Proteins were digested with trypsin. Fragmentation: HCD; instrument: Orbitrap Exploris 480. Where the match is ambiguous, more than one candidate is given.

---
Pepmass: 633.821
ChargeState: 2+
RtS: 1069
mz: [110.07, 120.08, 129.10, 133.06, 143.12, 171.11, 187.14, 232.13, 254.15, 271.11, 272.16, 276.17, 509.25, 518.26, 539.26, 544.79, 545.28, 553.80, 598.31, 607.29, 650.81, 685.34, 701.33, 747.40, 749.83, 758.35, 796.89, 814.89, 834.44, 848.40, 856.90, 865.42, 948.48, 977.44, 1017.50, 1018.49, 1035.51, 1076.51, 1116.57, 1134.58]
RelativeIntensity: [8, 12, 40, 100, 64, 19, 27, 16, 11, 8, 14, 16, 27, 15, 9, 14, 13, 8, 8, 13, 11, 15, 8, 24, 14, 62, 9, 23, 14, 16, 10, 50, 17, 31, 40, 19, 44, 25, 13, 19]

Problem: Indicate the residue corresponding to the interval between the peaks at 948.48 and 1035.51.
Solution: Spacing 87.03 -> serine (S), residue mass 87.03.

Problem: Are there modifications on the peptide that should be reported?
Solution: No, there is none to report.

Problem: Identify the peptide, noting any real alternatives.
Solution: FKAGTELSNSVN (99%)

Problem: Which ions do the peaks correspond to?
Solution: 120.08 Imm-F, 133.06 y1, 232.13 y2, 276.17 b2, 509.25 b10-H2O(2+), 518.26 b10(2+), 747.40 b7, 834.44 b8, 948.48 b9, 1017.50 b10-H2O, 1035.51 b10, 1116.57 b11-H2O, 1134.58 b11

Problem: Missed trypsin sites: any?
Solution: Total missed: 1 (after K2).

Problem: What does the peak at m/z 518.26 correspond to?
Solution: Ion b10(2+) is the peak at m/z 518.26: the first 10 residues (FKAGTELSNS), charge 2+.

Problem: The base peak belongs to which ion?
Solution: The ion observed at m/z 133.06 is y1. It represents the last residue (N), charge 1+.